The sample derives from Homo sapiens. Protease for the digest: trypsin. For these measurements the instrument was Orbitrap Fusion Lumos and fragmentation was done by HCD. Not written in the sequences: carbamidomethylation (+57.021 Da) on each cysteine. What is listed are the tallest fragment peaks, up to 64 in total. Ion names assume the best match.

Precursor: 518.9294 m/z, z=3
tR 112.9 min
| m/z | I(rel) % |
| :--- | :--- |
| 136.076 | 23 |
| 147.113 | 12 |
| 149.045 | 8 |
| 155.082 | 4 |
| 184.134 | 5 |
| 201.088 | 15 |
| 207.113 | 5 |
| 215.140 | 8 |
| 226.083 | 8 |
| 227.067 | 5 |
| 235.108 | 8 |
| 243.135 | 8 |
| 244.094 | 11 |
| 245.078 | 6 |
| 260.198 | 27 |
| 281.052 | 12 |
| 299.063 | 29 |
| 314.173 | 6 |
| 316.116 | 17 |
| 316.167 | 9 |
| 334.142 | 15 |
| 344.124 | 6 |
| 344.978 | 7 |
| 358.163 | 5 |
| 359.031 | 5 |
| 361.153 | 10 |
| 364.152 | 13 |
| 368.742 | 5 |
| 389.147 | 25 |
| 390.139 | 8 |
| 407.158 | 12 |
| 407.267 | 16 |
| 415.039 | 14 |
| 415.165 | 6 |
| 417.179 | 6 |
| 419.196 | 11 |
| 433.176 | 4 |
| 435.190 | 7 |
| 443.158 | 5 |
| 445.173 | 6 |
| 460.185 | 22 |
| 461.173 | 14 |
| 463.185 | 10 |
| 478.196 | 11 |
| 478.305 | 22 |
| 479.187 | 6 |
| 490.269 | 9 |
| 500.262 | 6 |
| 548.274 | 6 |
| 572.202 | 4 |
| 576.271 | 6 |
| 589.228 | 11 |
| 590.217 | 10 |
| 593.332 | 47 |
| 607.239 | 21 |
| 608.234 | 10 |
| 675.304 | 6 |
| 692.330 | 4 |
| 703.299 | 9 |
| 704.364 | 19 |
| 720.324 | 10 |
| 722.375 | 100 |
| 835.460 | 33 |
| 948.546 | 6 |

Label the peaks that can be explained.
| m/z | ion |
|---|---|
| 147.113 | y1 |
| 260.198 | y2 |
| 407.267 | y3 |
| 478.305 | y4 |
| 593.332 | y5 |
| 722.375 | y6 |
| 835.460 | y7 |
| 948.546 | y8 |
| 244.094 | b2 |
| 407.158 | b3 |
| 478.196 | b4 |
| 607.239 | b5 |
| 720.324 | b6 |
| 704.364 | y6-H2O |
| 226.083 | b2-H2O |
| 227.067 | b2-NH3 |
| 389.147 | b3-H2O |
| 460.185 | b4-H2O |
| 461.173 | b4-NH3 |
| 589.228 | b5-H2O |
| 590.217 | b5-NH3 |
| 703.299 | b6-NH3 |
| 692.330 | a6 |
| 201.088 | int(AE) |
| 207.113 | int(YA-CO) |
| 215.140 | int(EL-CO) |
| 235.108 | int(YA) |
| 243.135 | int(EL) |
| 245.078 | int(ED) |
| 314.173 | int(AEL) |
| 316.116 | int(EDA) |
| 334.142 | int(DAF) |
| 358.163 | int(LED) |
| 364.152 | int(YAE) |
| 463.185 | int(EDAF) |
| 136.076 | imm. Y |

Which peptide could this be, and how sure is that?
ENYAELLEDAFLK, 0.99

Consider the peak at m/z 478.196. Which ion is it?
The signal at m/z 478.196 is annotated b4: the first 4 residues (ENYA), charge 1+.

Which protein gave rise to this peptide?
Collagen alpha-1(VI) chain (COL6A1, P12109), residues 791 to 803.